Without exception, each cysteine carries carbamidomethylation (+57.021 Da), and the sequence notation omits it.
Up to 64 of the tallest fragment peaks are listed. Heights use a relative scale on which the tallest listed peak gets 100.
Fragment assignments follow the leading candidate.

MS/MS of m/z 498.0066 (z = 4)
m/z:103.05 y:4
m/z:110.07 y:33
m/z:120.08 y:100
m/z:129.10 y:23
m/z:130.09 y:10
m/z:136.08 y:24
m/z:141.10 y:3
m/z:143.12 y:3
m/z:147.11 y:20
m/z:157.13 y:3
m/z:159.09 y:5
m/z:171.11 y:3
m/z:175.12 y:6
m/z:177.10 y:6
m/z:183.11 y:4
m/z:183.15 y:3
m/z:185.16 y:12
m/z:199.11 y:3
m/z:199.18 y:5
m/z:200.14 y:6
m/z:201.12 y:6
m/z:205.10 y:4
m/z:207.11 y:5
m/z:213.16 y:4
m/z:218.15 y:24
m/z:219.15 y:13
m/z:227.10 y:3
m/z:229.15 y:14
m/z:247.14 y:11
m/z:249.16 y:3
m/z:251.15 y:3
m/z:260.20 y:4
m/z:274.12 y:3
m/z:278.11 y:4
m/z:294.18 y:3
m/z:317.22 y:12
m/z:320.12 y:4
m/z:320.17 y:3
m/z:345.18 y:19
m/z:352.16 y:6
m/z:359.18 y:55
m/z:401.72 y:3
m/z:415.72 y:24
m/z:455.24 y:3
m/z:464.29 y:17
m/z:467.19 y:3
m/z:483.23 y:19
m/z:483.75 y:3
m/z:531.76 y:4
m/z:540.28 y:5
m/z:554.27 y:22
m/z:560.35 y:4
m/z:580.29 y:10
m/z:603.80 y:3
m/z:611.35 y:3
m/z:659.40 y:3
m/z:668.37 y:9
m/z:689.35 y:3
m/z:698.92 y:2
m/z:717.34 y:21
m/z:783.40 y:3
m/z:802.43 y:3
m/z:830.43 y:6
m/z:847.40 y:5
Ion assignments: 147.11 [y1], 218.15 [y2], 317.22 [y3], 464.29 [y4], 611.35 [y5], 668.37 [y6], 783.40 [y7], 320.17 [b2], 483.23 [b3], 580.29 [b4], 717.34 [b5], 359.18 [b5^2], 830.43 [b6], 415.72 [b6^2], 554.27 [b8^2], 603.80 [b9^2], 129.10 [y1-H2O], 130.09 [y1-NH3], 200.14 [y2-H2O], 201.12 [y2-NH3], 455.24 [a3], 689.35 [a5], 802.43 [a6], 143.12 [internal VA-CO], 171.11 [internal VA], 177.10 [internal GF-CO], 205.10 [internal GF], 219.15 [internal FV-CO], 247.14 [internal FV], 251.15 [internal HL], 278.11 [internal YN], 320.12 [internal DGF], 352.16 [internal GFF], 467.19 [internal DGFF], 110.07 [imm(H)], 120.08 [imm(F)], 136.08 [imm(Y)]
Call: RYYPHLYNVDGFFVAK
Assignment confidence: 0.99
Could also be: none in contention
Modifications: none | Elemental formula: C97H133N23O23 | Calculated monoisotopic mass: 1987.9945 Da | Mass error: +1.4 ppm | Intensity explained: 80% | Cleavages seen: 13 of 15 | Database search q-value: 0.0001 | Source protein: Nucleolar protein 2 (NCU02511, Q7SHV1) | Location: 590-605 | Species: Neurospora crassa | Measured neutral mass: 1987.997 Da | Order not shown by the fragments: R1-Y2, Y7-N8

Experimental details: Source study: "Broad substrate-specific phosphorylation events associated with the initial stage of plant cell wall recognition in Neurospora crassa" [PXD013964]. The specimen is from Neurospora crassa. Sample conditions: strain: FGSC 2489; genotype: wild type; medium: Vogel's salts, pre-grown on 2% sucrose; treatment: glucomannodextrins; dose: 2 mM; time: 2 minute. Cleaved with trypsin. Measured on Q Exactive.